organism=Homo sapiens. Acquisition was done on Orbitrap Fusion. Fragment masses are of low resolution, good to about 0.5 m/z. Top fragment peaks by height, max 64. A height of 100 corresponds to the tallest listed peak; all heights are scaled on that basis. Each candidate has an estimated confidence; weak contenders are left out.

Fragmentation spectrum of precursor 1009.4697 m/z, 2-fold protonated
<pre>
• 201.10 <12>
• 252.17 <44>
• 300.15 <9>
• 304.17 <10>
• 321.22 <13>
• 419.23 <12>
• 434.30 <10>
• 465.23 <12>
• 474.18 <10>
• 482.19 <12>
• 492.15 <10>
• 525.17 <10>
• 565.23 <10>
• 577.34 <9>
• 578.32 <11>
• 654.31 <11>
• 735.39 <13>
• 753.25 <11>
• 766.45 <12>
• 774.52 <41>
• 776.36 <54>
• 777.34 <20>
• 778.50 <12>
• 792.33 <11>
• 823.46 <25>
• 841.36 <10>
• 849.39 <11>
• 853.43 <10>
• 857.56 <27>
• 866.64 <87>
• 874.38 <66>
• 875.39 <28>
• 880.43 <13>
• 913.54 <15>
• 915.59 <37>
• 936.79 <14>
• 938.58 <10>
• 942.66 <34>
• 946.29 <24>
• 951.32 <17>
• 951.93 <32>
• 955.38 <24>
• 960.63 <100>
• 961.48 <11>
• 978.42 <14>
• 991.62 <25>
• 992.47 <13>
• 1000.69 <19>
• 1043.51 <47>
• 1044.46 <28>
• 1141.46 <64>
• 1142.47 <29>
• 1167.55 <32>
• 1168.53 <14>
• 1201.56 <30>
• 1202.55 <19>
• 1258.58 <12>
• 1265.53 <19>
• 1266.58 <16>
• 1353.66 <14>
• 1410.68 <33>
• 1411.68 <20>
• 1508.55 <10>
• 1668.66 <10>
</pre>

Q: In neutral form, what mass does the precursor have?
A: 2016.925 Da; that is (m/z − 1.00728) times 2.

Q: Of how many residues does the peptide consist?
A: The peptide has 20 residues.

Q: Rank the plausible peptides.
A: STPSHGSVSSLNSTGSLS(ph)PK(+8) (98%)

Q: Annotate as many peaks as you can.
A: y2 at 252.17; y3 at 419.23; y9 at 978.42; y12 at 1265.53; y15 at 1508.55; y16²⁺ at 823.46; y18²⁺ at 915.59; b7 at 654.31; b8 at 753.25; y3-H3PO4 at 321.22; y4-H3PO4 at 434.30; y6-H3PO4 at 578.32; y8-H3PO4 at 766.45; y9-H3PO4 at 880.43; y12-H3PO4 at 1167.55; y14-H3PO4 at 1353.66; y15-H3PO4 at 1410.68; y16-H3PO4²⁺ at 774.52; b5-H2O at 492.15; b8-H2O at 735.39; b18-H3PO4 at 1668.66; a5 at 482.19; y18-H3PO4²⁺ or y17²⁺ at 866.64; prec-H3PO4²⁺ at 960.63; prec-H2O²⁺ at 1000.69; y12-H3PO4 iso1 at 1168.53; y15-H3PO4 iso1 at 1411.68

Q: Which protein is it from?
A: Epidermal growth factor receptor substrate 15-like 1 (EPS15L1, Q9UBC2), residues 238 to 257.